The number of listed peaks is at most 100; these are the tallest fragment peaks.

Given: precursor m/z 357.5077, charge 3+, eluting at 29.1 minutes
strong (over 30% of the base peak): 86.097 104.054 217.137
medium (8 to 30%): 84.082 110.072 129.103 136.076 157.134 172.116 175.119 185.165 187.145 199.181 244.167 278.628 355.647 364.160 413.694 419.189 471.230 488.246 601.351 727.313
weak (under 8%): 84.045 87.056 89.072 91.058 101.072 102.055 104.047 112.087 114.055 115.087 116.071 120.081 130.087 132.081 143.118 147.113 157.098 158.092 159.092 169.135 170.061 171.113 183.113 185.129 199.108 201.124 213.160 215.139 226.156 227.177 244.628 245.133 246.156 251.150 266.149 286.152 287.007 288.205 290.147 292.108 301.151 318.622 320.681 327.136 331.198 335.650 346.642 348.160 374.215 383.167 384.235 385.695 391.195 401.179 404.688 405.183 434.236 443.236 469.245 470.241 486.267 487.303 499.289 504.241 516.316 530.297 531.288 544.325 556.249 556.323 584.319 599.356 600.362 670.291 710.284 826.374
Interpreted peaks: y1 175.12; y2 290.15; y3 419.19; y4 556.25; y4++ 278.63; y5 670.29; y5++ 335.65; y6 727.31; y6++ 364.16; y7 826.37; y7++ 413.69; y8++ 470.24; b2 245.13; y1-NH3 158.09; y3-H2O 401.18; y5-NH3++ 327.14; y6-NH3 710.28; y6-NH3++ 355.65; y7-H2O++ 404.69; y7-NH3++ 405.18; a2 217.14; internal VG-CO 129.10; internal VG 157.10; internal IV-CO 185.17; internal IV 213.16; immonium E-H2O 84.05; immonium L/I 86.10; immonium N 87.06; immonium E 102.06; immonium M 104.05; immonium H 110.07; immonium R-NH3 112.09
Plausible peptides:
1. MIVGNHEDR: 0.99
Formula: C43H71N15O15S | Intensity explained: 58% | From protein: Glycerol-3-phosphate acyltransferase 4 (Gpat4, Q8K2C8) | Taxon: Mus musculus | Observed mass: 1069.501 Da

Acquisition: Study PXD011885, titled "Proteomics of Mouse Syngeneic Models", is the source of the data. Sample from Mus musculus. The sample: strain: F9; tumor type: teratocarcinoma; extract: membrane-enriched fraction. The peptides result from digestion with trypsin. MS instrument: Q Exactive | fragmentation: HCD.